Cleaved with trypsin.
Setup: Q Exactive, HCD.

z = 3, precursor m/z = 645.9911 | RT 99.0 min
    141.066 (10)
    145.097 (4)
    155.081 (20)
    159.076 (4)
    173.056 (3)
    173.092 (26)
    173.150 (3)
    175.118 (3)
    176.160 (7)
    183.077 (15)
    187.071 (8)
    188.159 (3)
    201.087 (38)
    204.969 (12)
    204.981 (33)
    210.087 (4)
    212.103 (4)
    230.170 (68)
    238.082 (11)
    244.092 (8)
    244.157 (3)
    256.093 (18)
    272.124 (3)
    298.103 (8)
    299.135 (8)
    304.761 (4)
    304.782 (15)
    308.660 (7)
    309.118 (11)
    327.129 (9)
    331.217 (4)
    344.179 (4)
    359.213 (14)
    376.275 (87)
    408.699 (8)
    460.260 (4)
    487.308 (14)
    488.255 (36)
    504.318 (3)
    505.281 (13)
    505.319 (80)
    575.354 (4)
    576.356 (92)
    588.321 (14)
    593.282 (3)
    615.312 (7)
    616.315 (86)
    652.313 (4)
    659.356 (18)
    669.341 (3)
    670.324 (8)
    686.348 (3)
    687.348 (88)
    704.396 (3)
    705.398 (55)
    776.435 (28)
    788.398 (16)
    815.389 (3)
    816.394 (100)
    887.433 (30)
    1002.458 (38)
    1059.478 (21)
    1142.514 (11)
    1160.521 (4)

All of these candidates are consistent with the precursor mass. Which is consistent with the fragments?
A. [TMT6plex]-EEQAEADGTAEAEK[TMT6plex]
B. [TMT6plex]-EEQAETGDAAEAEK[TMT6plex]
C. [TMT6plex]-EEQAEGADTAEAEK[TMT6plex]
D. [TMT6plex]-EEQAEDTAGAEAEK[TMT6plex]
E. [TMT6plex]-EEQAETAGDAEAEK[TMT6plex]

A - [TMT6plex]-EEQAEADGTAEAEK[TMT6plex].

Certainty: high, 99%
Ion assignments:
376.275 → y1
505.319 → y2
576.356 → y3
705.398 → y4
776.435 → y5
359.213 → b1
488.255 → b2
616.315 → b3
687.348 → b4
816.394 → b5
887.433 → b6
1002.458 → b7
1059.478 → b8
1160.521 → b9
487.308 → y2-H2O
244.157 → y2-H2O^2+
652.313 → y11-NH3^2+
669.341 → b4-H2O
670.324 → b4-NH3
1142.514 → b9-H2O
331.217 → a1
460.260 → a2
588.321 → a3
659.356 → a4
788.398 → a5
141.066 → internal GT-H2O
145.097 → internal TA-CO
155.081 → internal TA-H2O
159.076 → internal GT
173.056 → internal DG
173.092 → internal TA
183.077 → internal AE-H2O
187.071 → internal AD
201.087 → internal AE
244.092 → internal ADG
272.124 → internal AEA
230.170 → cleaved tag